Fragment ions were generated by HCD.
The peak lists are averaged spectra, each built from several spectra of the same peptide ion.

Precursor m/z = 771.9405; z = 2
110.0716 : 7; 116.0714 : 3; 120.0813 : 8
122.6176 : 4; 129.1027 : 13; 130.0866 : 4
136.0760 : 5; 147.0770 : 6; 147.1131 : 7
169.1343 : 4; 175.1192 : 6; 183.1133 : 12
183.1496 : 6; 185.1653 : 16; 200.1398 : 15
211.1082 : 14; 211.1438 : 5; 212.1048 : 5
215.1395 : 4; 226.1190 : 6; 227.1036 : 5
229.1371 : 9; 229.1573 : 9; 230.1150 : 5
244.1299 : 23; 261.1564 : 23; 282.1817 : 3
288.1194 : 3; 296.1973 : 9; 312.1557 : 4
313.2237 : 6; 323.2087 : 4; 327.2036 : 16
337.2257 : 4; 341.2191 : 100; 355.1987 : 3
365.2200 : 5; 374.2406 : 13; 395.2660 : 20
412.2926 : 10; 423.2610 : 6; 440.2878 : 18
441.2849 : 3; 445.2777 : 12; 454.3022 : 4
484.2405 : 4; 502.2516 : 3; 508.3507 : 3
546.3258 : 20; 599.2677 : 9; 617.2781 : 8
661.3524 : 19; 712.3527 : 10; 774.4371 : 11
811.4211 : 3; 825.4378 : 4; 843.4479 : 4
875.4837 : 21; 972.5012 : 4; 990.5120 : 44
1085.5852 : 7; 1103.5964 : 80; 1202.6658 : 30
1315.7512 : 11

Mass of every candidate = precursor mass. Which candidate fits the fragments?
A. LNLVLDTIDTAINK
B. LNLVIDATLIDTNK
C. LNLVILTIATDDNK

Choice A (LNLVLDTIDTAINK).

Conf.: 0.99
Labelled peaks:
  147.1131 y1
  261.1564 y2
  374.2406 y3
  445.2777 y4
  546.3258 y5
  661.3524 y6
  774.4371 y7
  875.4837 y8
  990.5120 y9
  1103.5964 y10
  1202.6658 y11
  1315.7512 y12
  341.2191 b3
  440.2878 b4
  129.1027 y1-H2O
  130.0866 y1-NH3
  244.1299 y2-NH3
  972.5012 y9-H2O
  1085.5852 y10-H2O
  211.1082 b2-NH3
  323.2087 b3-H2O
  423.2610 b4-NH3
  200.1398 a2
  313.2237 a3
  412.2926 a4
  215.1395 internal TI
  288.1194 internal DTA
  327.2036 internal NLV
  441.2849 b4+i